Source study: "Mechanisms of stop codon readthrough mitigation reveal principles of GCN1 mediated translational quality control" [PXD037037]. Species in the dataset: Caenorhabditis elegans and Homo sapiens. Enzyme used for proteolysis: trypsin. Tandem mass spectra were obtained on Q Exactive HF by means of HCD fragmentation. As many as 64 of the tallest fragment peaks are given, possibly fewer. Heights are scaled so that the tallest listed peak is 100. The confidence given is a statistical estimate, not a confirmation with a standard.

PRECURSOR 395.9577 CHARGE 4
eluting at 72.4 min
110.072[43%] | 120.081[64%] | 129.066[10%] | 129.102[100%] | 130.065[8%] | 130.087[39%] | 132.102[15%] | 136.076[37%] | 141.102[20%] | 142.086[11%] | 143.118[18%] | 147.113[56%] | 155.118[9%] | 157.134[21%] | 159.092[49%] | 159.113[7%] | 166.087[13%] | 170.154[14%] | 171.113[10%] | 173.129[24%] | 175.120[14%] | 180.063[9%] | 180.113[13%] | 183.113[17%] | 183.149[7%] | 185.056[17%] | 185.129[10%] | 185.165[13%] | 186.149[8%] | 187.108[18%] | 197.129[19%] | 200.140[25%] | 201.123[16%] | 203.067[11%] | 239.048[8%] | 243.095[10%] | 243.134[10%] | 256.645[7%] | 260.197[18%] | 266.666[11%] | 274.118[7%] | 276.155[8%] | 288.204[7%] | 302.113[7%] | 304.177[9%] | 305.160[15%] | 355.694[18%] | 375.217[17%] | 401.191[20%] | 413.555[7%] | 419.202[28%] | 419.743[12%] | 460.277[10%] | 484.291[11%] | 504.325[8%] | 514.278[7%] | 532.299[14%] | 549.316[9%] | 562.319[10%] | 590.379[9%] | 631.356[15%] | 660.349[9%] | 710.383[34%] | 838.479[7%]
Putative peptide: NIDDWVKPTHVEK
Confidence: 0.99
Modified residues: none; Chemical formula: C71H109N19O22; Theoretical neutral mass: 1579.7995 Da; Backbone bonds with an ion: 7 of 12; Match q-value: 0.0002; Source protein: Aldehyde dehydrogenase (alh-4, A0A486WWU7); Protein positions: 76-88; Protein's organism: Caenorhabditis elegans
Fragment assignments: {"110.072": "imm. H", "129.102": "y1-H2O", "130.087": "y1-NH3", "147.113": "y1", "159.092": "imm. W", "200.140": "a2", "256.645": "y4++", "276.155": "y2", "355.694": "y6++", "413.555": "y10+++", "419.743": "y7++", "562.319": "y9++", "710.383": "y6", "838.479": "y7"}